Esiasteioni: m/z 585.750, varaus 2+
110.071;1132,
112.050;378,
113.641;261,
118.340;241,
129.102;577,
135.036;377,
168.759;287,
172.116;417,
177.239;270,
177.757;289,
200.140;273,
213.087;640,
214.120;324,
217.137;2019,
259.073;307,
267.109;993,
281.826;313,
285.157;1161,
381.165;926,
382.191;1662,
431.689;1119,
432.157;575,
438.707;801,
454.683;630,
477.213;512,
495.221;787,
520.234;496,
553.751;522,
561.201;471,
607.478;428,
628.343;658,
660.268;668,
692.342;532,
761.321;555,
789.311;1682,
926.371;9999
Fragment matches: 110.071 immonium H | 217.137 a2 | 267.109 internal-HE | 382.191 b3 | 432.157 y3 | 438.707 b7²⁺ | 454.683 y7-H2O²⁺ | 495.221 internal-HEVE | 520.234 y8²⁺ | 553.751 precursor-CH4SO²⁺ | 561.201 y4 | 660.268 y5 | 789.311 y6 | 926.371 y7
Proposed peptide: MIHEVEHEM[+15.9949]
Confidence in the match: 0.99
PTMs: oxidation on M9 | Monoisotopic mass: 1169.4845 Da | Explained intensity: 67% | From protein: Spindle and centriole-associated protein 1 (SPICE1, Q8N0Z3) | Order not fixed by the main ion series: E8-M9

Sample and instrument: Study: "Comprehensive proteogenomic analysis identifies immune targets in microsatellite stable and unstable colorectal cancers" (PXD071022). The biological material was derived from Homo sapiens. Sample details: material: primary tumor tissue (rectum); clinical group: rectum adenocarcinoma; extract: HLA class I peptides (W6/32 immunoprecipitation). The experiment did not involve protease digestion of the sample. Spectrometer: Orbitrap Ascend.